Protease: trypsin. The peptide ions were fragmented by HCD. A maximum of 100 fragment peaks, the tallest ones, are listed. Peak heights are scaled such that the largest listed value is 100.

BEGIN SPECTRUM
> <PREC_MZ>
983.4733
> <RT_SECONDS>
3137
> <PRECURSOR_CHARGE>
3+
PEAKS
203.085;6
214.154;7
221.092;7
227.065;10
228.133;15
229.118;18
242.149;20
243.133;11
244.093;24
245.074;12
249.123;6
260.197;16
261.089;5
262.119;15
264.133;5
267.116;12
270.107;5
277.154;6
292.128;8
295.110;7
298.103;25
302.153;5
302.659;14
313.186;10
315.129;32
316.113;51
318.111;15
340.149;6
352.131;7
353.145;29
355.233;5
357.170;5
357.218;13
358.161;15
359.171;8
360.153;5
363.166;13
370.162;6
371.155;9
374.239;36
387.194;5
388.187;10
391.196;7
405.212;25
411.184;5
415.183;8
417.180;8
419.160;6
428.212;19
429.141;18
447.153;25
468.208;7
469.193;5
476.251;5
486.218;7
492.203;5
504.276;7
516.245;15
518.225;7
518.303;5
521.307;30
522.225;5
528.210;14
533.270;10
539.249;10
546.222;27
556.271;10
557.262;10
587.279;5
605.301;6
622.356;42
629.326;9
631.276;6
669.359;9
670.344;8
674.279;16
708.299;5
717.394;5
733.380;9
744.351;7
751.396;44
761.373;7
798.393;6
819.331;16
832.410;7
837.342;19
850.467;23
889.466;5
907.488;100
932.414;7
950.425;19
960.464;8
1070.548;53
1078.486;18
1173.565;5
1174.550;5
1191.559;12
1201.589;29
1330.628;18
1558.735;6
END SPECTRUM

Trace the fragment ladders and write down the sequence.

The precursor is at m/z 983.4733, its charge is 3+, and its neutral mass is 2947.398 Da.

y series read C-terminus first; origin at water plus a proton (19.018):
y2 260.197: +241.179 = a gap, perhaps K + L/I
y3 374.239: +114.042 = N
y4 521.307: +147.068 = F
y5 622.356: +101.049 = T
y6 751.396: +129.040 = E
y7 850.467: +99.071 = V
y8 907.488: +57.021 = G
y9 1070.548: +163.060 = Y
y10 1201.589: +131.041 = M
y11 1330.628: +129.039 = E
y13 1558.735: +228.107 = a gap, perhaps D + L/I, or E + V, or M + P
The whole peptide (MH+) lies 1389.67 above the last y ion, matching residues not identified by this step

The b series goes from the N-terminus, and its starting value is a proton (1.007):
b2 245.074: +244.067 = a gap, perhaps D + E
b3 316.113: +71.039 = A
b4 447.153: +131.040 = M
b5 546.222: +99.069 = V
b6 674.279: +128.057 = Q
b7 837.342: +163.063 = Y
b8 950.425: +113.083 = L/I
b9 1078.486: +128.061 = Q
b10 1191.559: +113.073 = L/I

b 1191.559 plus y 1558.735 differs from the neutral mass plus two protons by 199.12 = a gap, perhaps A + K

So far the sequence reads <244.067>AMVQYLQL<199.12><228.107>EMYGVETFN<241.179>, with masses in place of the unread parts. Any L could be I.

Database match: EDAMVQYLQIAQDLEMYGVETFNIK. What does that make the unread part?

The gap of 244.067 is ED, calculated 244.070.
The gap of 199.12 is AQ, calculated 199.096.
The gap of 228.107 is DL, calculated 228.111.
The gap of 241.179 is IK, calculated 241.179.
Whole peptide: calculated 2947.398 Da, measured 2947.398.

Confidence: confident
Ions assigned:
ion	m/z
internal AM	203.085
internal LQ-28	214.154
internal YG	221.092
b2-18	227.065
internal VQ	228.133
internal DL	229.118
internal LQ	242.149
internal LE	243.133
internal QD	244.093
b2	245.074
internal TF	249.123
y2	260.197
internal EM	261.089
internal FN	262.119
internal QY-28	264.133
internal MY-28	267.116
internal YL	277.154
internal QY	292.128
internal MY	295.110
b3-18	298.103
internal AMV	302.153
internal QIA	313.186
internal AQD	315.129
b3	316.113
internal DAM	318.111
internal DLE-18	340.149
internal MYG	352.131
internal LQI	355.233
internal DLE	358.161
internal MVQ	359.171
internal TFN	363.166
y3	374.239
internal VQY	391.196
internal QYL	405.212
internal DAMV	417.180
a4	419.160
internal IAQD	428.212
b4-18	429.141
b4	447.153
internal TFNI	476.251
internal QDLE	486.218
y4-17	504.276
a5	518.225
y4	521.307
b5-18	528.210
internal QYLQ	533.270
b5	546.222
y5	622.356
b6	674.279
y6-18	733.380
y6	751.396
b7-18	819.331
b7	837.342
y7	850.467
y8	907.488
b8-18	932.414
b8	950.425
y9	1070.548
b9	1078.486
b10-18	1173.565
b10-17	1174.550
b10	1191.559
y10	1201.589
y11	1330.628
y13	1558.735